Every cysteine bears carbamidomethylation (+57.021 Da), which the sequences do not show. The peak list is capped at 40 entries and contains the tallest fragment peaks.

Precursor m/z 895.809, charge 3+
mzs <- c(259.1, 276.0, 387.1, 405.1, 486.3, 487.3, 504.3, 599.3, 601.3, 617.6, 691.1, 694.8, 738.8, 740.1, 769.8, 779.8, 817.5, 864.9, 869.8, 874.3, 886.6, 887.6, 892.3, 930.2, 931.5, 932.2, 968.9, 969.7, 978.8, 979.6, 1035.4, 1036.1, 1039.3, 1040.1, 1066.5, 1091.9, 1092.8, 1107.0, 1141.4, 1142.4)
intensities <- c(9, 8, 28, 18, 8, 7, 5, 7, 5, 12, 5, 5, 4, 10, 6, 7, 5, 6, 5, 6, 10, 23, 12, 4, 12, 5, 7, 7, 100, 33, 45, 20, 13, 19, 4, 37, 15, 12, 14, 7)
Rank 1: EFQVLLPANELEDRLNTELSNIK
Confidence: probable
Chemical formula: C118H193N31O40 | Protein: Trigger factor (tig, A9W5F4) | Residues: 14-36 | Taxon: Methylorubrum extorquens | Residues the ladder does not order: E1-Q3, A8-K23
Marked peaks: b2-H2O (259.1), b3-H2O (387.1), b3 (405.1), b4-H2O (486.3), b4 (504.3), b5-H2O (599.3), y16++ (930.2), y17++ (978.8), y18++ (1035.4), y19++ (1091.9), b10 or y20++ (1141.4)

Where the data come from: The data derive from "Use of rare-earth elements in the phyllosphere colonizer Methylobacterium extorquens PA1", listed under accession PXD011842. Sample: Methylorubrum extorquens PA1. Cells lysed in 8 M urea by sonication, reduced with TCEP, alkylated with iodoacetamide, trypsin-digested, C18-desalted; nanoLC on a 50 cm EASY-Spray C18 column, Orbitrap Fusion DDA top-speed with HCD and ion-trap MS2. Sample details: strain: PA1; material: bacterial cells; setting: in planta (Arabidopsis thaliana phyllosphere). The protease used was trypsin. Peptides were fragmented with HCD and the spectra were recorded on Orbitrap Fusion. Fragment m/z values are accurate only to about 0.5.